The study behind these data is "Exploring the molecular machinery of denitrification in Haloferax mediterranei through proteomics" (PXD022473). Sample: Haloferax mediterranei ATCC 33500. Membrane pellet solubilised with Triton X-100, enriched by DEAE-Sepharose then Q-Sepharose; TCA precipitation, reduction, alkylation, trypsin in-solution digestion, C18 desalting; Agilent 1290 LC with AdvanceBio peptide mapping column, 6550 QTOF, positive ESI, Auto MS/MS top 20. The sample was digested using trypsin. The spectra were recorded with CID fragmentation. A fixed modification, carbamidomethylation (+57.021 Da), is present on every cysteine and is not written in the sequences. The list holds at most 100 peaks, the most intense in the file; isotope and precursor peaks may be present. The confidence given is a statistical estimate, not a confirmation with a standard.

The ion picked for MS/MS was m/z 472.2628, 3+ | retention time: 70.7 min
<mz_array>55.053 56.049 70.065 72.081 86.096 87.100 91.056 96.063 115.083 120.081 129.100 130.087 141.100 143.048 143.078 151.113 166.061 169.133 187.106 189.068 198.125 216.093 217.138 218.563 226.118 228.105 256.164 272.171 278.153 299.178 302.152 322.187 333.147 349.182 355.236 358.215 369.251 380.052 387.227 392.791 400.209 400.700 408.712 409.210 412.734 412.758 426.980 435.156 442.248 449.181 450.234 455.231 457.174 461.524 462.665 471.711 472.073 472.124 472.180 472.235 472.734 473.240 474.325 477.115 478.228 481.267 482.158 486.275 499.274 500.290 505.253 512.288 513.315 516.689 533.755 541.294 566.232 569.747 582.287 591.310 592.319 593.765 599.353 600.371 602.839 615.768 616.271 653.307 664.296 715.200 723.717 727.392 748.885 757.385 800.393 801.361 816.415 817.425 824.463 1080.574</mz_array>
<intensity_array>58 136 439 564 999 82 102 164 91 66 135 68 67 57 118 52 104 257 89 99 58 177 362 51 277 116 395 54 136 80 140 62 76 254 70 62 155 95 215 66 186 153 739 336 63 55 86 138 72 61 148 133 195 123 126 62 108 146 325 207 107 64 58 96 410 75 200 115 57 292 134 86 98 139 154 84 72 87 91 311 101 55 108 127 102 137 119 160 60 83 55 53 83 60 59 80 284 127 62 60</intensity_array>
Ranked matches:
1. IMGVVVPQIESSR [confident, 99%]
Formula: C61H107N17O19S | Precursor error: +1.1 ppm | Backbone bonds with an ion: 6 of 12 | Protein: A-type ATP synthase subunit D (atpD, I3R1D4) | Residues: 97-109 | Observed mass: 1413.767 Da | Termini: one end was not made by the enzyme
Fragment annotation:
| m/z | ion |
|---|---|
| 86.096 | imm(L/I) |
| 408.712 | y7++ |
| 72.081 | imm(V) |
| 70.065 | imm(P) |
| 478.228 | y4 |
| 256.164 | int GVV |
| 217.138 | a2 |
| 409.210 | y7++ 13C |
| 591.310 | y5 |
| 500.290 | b5 |
| 816.415 | y7 |
| 349.182 | y3 |
| 302.152 | b3 |
| 817.425 | y7 13C |
| 599.353 | b6 |
| 87.100 | imm(L/I) 13C |
| 824.463 | b8 |
| 499.274 | y9-NH3++ |